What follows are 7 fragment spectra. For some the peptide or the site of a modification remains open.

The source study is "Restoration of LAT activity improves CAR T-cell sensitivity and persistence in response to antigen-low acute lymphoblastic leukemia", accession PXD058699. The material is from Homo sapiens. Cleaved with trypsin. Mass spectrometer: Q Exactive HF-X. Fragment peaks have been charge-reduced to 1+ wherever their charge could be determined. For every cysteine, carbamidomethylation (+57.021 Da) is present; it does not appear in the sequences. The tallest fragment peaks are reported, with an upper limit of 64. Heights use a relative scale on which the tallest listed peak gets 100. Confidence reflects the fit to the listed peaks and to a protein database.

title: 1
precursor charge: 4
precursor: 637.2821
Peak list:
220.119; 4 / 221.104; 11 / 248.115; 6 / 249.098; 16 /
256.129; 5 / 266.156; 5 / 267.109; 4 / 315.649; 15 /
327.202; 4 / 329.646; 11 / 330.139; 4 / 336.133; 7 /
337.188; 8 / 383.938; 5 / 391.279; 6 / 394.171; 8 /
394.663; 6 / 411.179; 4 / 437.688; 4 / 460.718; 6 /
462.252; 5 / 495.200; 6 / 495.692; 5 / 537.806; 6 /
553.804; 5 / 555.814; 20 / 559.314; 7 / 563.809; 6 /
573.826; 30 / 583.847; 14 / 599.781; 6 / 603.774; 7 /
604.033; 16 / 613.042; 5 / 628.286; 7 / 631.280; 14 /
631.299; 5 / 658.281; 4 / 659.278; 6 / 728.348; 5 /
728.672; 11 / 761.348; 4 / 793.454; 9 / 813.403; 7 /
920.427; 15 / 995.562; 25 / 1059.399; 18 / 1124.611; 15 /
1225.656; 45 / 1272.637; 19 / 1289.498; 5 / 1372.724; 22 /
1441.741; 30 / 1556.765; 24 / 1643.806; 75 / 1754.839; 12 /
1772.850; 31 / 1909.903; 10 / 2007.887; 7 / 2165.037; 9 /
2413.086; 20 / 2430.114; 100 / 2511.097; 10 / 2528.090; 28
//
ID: QHSWHES[Phospho]DSFTENAPCR[Label:13C(6)]PLR[Label:13C(6)]
Conf.: 0.55
Other candidates: QHS[Phospho]WHESDSFTENAPCR[Label:13C(6)]PLR[Label:13C(6)] (0.30); QHSWHESDS[Phospho]FTENAPCR[Label:13C(6)]PLR[Label:13C(6)] (0.15)
Observed mass: 2545.099 Da
Fragment assignments (best match):
- b2-H2O, 248.115
- b2-NH3, 249.098
- HE internal, 267.109
- b5-H2O^2+, 329.646
- b5-NH3^2+, 330.139
- b3-NH3, 336.133
- y3, 391.279
- b6-H2O^2+, 394.171
- b6-NH3^2+, 394.663
- HSW internal, 411.179
- b7-H3PO4^2+, 437.688
- b8-H3PO4^2+, 495.200
- y9-H2O^2+, 553.804
- b5-H2O, 658.281
- b5-NH3, 659.278
- y6-NH3, 793.454
- y8, 995.562
- y9, 1124.611
- y10, 1225.656
- y11, 1372.724
- y12-H2O, 1441.741
- y13-H2O, 1556.765
- y14-H3PO4, 1643.806
- y15-H3PO4, 1772.850
- y16-H3PO4, 1909.903
- y16, 2007.887

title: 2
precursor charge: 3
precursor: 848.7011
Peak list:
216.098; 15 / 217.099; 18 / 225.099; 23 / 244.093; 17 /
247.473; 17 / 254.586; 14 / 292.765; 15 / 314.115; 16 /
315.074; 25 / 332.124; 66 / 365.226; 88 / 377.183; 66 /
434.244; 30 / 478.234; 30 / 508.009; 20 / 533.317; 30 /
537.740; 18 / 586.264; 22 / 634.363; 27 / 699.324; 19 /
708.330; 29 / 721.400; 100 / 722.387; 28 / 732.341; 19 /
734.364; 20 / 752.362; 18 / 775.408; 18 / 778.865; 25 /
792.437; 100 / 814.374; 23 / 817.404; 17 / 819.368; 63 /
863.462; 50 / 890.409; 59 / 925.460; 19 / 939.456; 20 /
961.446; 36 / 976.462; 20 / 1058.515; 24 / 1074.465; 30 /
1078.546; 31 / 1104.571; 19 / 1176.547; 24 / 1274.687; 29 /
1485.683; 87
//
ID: S[Phospho]FDYGNLSHAPVSGAAASTVS[Phospho]PSR[Label:13C(6)]
Conf.: 0.98
Precursor mass error: -0.5 ppm; Explained intensity: 73%; Bond coverage: 8 of 23; Observed mass: 2543.081 Da; Residues whose order the peaks leave open: S1-F2, D3-Y4, G5-V12, S13-A15, T19-S21, P22-R24
Fragment assignments:
- SGA internal, 216.098
- b2-H3PO4, 217.099
- SH internal, 225.099
- b2, 315.074
- b3-H3PO4, 332.124
- y3, 365.226
- y4-H3PO4, 434.244
- y5-H3PO4, 533.317
- b10-H3PO4^2+, 537.740
- b11-H3PO4^2+, 586.264
- y6-H3PO4, 634.363
- y7-H3PO4, 721.400
- y6, 732.341
- b16-H3PO4^2+, 778.865
- y8-H3PO4, 792.437
- b17-H3PO4^2+, 814.374
- y7, 819.368
- y9-H3PO4, 863.462
- y8, 890.409
- y19-NH3^2+, 939.456
- y9, 961.446
- y20^2+, 976.462
- b10-H3PO4, 1074.465
- y12-H3PO4, 1078.546
- y12, 1176.547
- y14-H3PO4, 1274.687
- b15-H3PO4, 1485.683

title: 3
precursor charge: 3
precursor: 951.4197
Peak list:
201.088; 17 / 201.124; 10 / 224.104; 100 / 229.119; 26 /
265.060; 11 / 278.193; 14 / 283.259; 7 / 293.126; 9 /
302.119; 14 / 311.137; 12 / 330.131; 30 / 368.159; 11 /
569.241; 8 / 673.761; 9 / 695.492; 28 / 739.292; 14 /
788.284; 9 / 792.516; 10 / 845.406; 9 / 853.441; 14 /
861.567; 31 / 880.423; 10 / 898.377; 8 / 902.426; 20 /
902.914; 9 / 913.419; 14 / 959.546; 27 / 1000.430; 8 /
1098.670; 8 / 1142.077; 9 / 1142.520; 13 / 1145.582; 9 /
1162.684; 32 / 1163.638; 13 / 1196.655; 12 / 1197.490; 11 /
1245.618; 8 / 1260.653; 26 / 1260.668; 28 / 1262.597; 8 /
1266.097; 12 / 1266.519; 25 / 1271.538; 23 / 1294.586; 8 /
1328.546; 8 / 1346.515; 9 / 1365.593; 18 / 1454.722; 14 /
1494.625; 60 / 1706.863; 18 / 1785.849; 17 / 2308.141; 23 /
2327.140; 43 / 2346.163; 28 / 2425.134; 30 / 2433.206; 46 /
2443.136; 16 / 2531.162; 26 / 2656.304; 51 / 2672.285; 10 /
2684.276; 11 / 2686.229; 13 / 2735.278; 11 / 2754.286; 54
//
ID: S[Phospho]PGSGSQSSGWHEVEPGM[Oxidation]PS[Phospho]PTTLK[Label:2H(4)]K[Label:2H(4)]
Conf.: 0.85
Precursor mass error: -0.1 ppm; Explained intensity: 49%; Bond coverage: 6 of 25; Observed mass: 2851.237 Da; Residues whose order the peaks leave open: S1-P2, S4-E15, P16-M18, P19-S20, P21-L24
Fragment assignments:
- EV-CO internal, 201.124
- b3-H3PO4, 224.104
- EV internal, 229.119
- b2, 265.060
- y2, 283.259
- PGM[Oxidation] internal, 302.119
- b4-H3PO4, 311.137
- b5-H3PO4, 368.159
- b12-H3PO4^2+, 569.241
- y6, 695.492
- b15-NH3^2+, 788.284
- y8-H3PO4, 861.567
- b18-H3PO4^2+, 898.377
- y8, 959.546
- y10-H2O, 1145.582
- y11-H3PO4, 1162.684
- y11-CH4SO, 1196.655
- y24-H3PO4^2+, 1245.618
- y11, 1260.653
- y23^2+, 1266.097
- b13-H3PO4, 1266.519
- b14-H3PO4, 1365.593
- b15-H3PO4, 1494.625
- y22-H3PO4, 2346.163
- y23-H3PO4, 2433.206
- y23, 2531.162

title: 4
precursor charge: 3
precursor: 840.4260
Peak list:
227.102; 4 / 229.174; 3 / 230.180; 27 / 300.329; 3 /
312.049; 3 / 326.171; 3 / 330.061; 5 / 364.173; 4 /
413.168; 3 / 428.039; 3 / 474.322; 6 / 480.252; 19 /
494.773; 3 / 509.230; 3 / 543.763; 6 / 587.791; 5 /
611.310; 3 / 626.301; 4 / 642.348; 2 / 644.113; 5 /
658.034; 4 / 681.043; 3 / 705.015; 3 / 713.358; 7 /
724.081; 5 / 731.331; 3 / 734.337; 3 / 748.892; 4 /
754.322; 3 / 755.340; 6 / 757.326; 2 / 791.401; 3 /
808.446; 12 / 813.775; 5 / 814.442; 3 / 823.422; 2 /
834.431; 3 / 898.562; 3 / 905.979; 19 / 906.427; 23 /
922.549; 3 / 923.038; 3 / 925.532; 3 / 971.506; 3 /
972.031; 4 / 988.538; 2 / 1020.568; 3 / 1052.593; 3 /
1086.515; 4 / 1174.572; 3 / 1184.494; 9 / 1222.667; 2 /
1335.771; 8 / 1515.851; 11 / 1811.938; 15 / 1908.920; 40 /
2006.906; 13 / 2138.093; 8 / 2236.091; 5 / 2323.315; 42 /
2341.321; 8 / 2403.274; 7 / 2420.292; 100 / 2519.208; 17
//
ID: LGLPK[Label:2H(4)]PEGEPLSLPT[Phospho]PR[Label:13C(6)]S[Phospho]PSDR[Label:13C(6)]
Conf.: 0.90
Precursor mass error: -0.5 ppm; Explained intensity: 28%; Bond coverage: 6 of 21; Observed mass: 2518.256 Da; Residues whose order the peaks leave open: L1-L3, P4-K5, P6-E9, P10-L13, P14-T15, P16-S18, P19-R22
Fragment assignments:
- PEGE internal, 413.168
- y4, 480.252
- y9-H3PO4^2+, 543.763
- y13-H3PO4^2+, 748.892
- y7-H3PO4, 808.446
- prec-H2O^3+, 834.431
- y7, 906.427
- b9, 925.532
- y9-H3PO4, 1086.515
- y9, 1184.494
- y17-H3PO4, 1908.920
- y17, 2006.906
- y19-H3PO4, 2138.093
- y19, 2236.091

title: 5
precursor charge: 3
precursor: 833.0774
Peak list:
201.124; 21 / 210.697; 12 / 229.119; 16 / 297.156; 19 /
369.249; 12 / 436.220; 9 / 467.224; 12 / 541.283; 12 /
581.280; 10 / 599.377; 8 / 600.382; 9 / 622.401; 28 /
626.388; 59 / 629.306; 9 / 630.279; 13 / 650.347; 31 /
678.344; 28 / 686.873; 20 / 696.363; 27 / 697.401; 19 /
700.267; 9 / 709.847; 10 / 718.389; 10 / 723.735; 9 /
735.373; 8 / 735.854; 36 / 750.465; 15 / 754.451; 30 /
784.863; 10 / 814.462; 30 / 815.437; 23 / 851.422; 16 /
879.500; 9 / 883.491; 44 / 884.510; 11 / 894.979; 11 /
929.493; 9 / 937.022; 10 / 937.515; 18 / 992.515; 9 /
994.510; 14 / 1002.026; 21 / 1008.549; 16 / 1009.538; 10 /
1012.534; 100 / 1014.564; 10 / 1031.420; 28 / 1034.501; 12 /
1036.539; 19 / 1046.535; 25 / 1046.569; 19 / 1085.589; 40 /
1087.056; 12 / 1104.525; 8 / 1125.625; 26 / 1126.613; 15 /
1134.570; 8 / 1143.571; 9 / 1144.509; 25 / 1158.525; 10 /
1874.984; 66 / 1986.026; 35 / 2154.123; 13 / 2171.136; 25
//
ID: VEDLLFIVDT[Phospho]M[Oxidation]LEEVENK[Label:2H(4)]EK[Label:2H(4)]
Conf.: 0.80
Observed mass: 2496.210 Da
Fragment assignments:
- a2, 201.124
- b2, 229.119
- y11-H3PO4^2+, 678.344
- y12-H3PO4^2+, 735.854
- y6, 754.451
- y12^2+, 784.863
- y7, 883.491
- y8-H2O, 994.510
- y8, 1012.534
- y9, 1125.625
- y17, 2154.123
- y18-H3PO4, 2171.136

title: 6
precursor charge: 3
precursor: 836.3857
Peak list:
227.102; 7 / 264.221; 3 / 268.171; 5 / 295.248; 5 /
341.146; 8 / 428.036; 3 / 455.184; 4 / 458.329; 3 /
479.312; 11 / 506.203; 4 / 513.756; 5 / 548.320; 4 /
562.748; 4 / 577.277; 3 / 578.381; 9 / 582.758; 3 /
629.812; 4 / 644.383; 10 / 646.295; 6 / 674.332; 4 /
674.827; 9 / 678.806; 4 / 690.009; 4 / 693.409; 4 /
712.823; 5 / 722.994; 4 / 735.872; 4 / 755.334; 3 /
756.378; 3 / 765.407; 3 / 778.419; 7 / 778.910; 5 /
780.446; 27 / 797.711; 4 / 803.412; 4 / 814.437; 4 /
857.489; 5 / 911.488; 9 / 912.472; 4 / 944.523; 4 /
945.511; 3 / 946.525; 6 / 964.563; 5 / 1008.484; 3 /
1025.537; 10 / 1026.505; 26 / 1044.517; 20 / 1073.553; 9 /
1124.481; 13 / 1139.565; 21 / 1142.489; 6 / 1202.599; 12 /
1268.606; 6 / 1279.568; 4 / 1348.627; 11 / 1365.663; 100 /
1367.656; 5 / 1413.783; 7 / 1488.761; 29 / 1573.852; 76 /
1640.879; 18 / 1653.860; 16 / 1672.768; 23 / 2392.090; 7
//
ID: R[Label:13C(6)]K[Label:2H(4)]S[Phospho]DS[Phospho]PTSLPENNMSDVSQLK[Label:2H(4)]
Conf.: 0.90
Other candidates: R[Label:13C(6)]K[Label:2H(4)]S[Phospho]DSPT[Phospho]SLPENNMSDVSQLK[Label:2H(4)] (0.05)
Precursor mass error: -0.2 ppm; Explained intensity: 46%; Bond coverage: 12 of 20; Observed mass: 2506.135 Da; Residues whose order the peaks leave open: R1-K2, S3-D4, S5-L9, S18-Q19, L20-K21
Fragment assignments (best match):
- PE internal, 227.102
- y2, 264.221
- b2, 295.248
- PEN internal, 341.146
- y4, 479.312
- b8-H2O^2+, 506.203
- b9-H2O^2+, 562.748
- b4, 577.277
- y5, 578.381
- b5-H3PO4, 646.295
- y12-H2O^2+, 674.332
- y12-NH3^2+, 674.827
- y6, 693.409
- y7, 780.446
- y8, 911.488
- y9-NH3, 1008.484
- y9, 1025.537
- b9-H3PO4, 1044.517
- b9-H2O, 1124.481
- y10, 1139.565
- b9, 1142.489
- y11, 1268.606
- y12-NH3, 1348.627
- y12, 1365.663

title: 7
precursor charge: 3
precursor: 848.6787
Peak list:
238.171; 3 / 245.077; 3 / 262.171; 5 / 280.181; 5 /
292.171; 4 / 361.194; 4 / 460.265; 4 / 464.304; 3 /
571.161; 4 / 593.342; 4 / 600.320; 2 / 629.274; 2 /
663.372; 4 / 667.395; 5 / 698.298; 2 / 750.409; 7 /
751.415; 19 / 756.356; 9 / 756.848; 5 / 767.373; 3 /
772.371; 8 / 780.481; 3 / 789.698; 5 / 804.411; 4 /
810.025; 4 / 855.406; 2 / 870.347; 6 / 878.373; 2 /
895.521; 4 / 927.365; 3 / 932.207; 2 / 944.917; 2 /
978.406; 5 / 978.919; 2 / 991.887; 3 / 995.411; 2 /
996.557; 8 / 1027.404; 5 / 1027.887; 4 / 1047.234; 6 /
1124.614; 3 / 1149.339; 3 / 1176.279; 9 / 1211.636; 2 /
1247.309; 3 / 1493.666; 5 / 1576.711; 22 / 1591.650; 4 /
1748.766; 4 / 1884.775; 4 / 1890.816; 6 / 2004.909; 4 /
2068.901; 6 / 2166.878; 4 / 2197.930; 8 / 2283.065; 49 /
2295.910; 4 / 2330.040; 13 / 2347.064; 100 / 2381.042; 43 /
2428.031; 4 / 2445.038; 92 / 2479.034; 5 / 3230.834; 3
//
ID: R[Label:13C(6)]ES[Phospho]VAS[Phospho]GDDR[Label:13C(6)]AEEDM[Oxidation]DEAIEK[Label:2H(4)]
Conf.: 0.99
Precursor mass error: +1.2 ppm; Explained intensity: 16%; Bond coverage: 8 of 20; Observed mass: 2543.014 Da; Residues whose order the peaks leave open: R1-E2, S3-A5, G7-D8, D9-D14, M15-D16, A18-I19, E20-K21
Fragment assignments:
- y2-H2O, 262.171
- y2, 280.181
- b2, 292.171
- b3-H3PO4, 361.194
- b4-H3PO4, 460.265
- y4, 464.304
- y5, 593.342
- b5, 629.274
- b6-H3PO4, 698.298
- y7, 855.406
- b8-H3PO4, 870.347
- b16-H3PO4^2+, 927.365
- y17-H3PO4^2+, 944.917
- b17-H3PO4^2+, 991.887
- b18-H3PO4^2+, 1027.404
- y13, 1576.711
- b14-H3PO4, 1591.650
- y15, 1748.766
- b19-H3PO4, 2166.878
- b20-H3PO4, 2295.910